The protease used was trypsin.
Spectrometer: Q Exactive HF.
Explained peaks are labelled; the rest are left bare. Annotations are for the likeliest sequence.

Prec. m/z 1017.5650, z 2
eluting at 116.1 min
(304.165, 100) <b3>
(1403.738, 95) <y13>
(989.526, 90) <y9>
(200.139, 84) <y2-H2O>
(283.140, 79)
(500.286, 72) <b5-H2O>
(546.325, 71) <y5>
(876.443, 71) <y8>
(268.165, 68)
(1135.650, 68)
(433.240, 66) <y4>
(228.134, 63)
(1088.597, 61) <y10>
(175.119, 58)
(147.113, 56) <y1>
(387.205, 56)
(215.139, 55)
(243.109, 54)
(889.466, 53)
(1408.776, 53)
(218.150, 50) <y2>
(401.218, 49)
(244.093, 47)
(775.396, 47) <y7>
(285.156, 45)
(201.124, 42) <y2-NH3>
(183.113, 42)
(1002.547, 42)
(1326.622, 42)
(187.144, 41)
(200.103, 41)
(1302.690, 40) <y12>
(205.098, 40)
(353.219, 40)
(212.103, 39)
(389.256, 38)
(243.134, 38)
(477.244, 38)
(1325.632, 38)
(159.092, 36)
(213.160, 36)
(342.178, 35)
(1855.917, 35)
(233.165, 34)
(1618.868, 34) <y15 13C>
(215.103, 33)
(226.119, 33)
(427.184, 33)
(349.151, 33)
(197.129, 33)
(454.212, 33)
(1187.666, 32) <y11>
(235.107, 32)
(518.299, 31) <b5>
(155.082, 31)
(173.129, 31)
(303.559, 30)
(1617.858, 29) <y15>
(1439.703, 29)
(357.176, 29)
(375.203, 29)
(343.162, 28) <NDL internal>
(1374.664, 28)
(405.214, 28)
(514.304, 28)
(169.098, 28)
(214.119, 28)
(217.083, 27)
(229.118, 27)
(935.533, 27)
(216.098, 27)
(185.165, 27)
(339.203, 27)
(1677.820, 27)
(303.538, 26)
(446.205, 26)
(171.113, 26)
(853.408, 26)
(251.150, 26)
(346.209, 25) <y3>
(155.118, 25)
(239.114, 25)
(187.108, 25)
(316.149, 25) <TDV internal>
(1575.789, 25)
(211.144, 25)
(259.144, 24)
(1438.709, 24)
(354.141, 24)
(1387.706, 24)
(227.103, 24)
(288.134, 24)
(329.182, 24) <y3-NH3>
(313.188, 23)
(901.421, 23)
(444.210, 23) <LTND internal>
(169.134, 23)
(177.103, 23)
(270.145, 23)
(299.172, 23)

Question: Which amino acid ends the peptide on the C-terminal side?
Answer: Lysine (K)

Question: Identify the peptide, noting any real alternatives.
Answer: VGFITITDVVLTNDLSQAK, 0.90

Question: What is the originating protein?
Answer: Ribosome-binding factor A (rbfA, P65966), residues 30 to 48.

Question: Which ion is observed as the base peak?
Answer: The m/z 304.165 peak is b3, meaning the first 3 residues (VGF), charge 1+.

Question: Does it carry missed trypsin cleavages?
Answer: No site was missed.